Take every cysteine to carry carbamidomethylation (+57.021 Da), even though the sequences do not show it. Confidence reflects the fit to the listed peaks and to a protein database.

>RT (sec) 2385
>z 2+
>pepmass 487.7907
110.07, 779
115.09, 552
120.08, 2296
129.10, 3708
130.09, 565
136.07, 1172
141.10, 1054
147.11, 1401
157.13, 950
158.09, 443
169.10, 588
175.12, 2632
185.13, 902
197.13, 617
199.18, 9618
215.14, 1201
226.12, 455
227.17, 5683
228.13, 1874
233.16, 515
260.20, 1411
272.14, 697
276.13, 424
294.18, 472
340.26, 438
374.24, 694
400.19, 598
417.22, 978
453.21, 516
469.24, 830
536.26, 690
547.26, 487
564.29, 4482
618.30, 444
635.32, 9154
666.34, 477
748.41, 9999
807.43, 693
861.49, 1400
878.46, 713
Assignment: LLIAFQNR (very high, 99%)
Elemental formula: C45H75N13O11
Theoretical neutral mass: 973.5709 Da
Explained intensity: 71%
Bonds covered: 6 of 7
From protein: E3 SUMO-protein ligase CBX4 (CBX4, O00257)
Measured neutral mass: 973.567 Da
Residues whose order the peaks leave open: Q6-N7
Assignments: 120.08 -> F immonium | 157.13 -> IA-CO internal | 158.09 -> y1-NH3 | 175.12 -> y1 | 185.13 -> IA internal | 199.18 -> a2 | 227.17 -> b2 | 272.14 -> y2-NH3 | 276.13 -> FQ internal | 340.26 -> b3 | 400.19 -> y3-NH3 | 417.22 -> y3 | 547.26 -> y4-NH3 | 564.29 -> y4 | 618.30 -> y5-NH3 | 635.32 -> y5 | 748.41 -> y6 | 861.49 -> y7

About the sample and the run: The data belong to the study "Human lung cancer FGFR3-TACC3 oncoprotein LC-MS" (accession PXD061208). The biological source of the sample is Homo sapiens. Experimental condition: strain: A549; material: cell lysate immunoprecipitate; genotype: FGFR3 overexpression; extract: anti-FLAG immunoprecipitation. Protease for the digest: trypsin. The peptide ions were fragmented by HCD; the mass spectrometer was Orbitrap Exploris 480.